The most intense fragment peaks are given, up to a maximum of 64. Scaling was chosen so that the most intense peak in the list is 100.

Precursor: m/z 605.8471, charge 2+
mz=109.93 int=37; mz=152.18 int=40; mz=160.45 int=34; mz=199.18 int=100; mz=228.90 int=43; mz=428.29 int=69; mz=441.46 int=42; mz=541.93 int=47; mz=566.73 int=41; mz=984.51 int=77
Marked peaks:
199.18  a2
428.29  y4
984.51  y8
Suggested sequence: IIDFFFPIAK
Confidence: weak
Next best: -

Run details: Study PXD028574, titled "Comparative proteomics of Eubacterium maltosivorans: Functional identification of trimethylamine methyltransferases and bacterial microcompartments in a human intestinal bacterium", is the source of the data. The biological source of the sample is Eubacterium maltosivorans. Sample details: material: cells; medium: basal medium with 2.5 g/L peptone and 2.5 g/L yeast extract; time: late exponential phase. Proteins were digested with trypsin. Tandem mass spectra were obtained on Orbitrap Exploris 480 by means of HCD fragmentation.